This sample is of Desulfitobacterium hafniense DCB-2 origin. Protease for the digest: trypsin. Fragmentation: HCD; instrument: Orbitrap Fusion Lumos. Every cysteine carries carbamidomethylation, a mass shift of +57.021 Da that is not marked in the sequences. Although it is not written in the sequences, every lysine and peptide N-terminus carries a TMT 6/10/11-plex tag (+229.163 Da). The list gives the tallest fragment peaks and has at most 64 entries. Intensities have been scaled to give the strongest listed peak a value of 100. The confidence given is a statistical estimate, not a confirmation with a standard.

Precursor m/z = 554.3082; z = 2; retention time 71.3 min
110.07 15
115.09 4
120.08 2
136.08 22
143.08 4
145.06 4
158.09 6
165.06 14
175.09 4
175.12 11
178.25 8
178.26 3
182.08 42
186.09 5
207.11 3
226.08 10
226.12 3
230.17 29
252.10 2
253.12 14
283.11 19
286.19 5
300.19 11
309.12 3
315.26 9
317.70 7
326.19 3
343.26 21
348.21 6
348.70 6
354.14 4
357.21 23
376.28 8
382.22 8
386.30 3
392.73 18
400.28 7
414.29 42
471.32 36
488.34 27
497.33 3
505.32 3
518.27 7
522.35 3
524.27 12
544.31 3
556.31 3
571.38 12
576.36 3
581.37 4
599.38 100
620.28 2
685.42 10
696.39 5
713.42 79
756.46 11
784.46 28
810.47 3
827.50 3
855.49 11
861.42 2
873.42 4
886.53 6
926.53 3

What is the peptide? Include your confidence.
IAGQNAAAY
Confidence: 99%

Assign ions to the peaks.
115.09: int AA-CO, 136.08: imm. Y, 143.08: int AA, 158.09: int GQ-CO, 182.08: y(1), 186.09: int GQ, 230.17: intact tag, 253.12: y(2), 315.26: a(1), 343.26: b(1), 386.30: a(2), 414.29: b(2), 471.32: b(3), 571.38: a(4), 581.37: b(4)-H2O, 599.38: b(4), 685.42: a(5), 696.39: b(5)-NH3, 713.42: b(5), 756.46: a(6), 784.46: b(6), 827.50: a(7), 855.49: b(7), 926.53: b(8)

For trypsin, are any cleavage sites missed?
No site was missed.

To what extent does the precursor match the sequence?
Since the calculated m/z is 554.3034, the error works out to +8.6 ppm.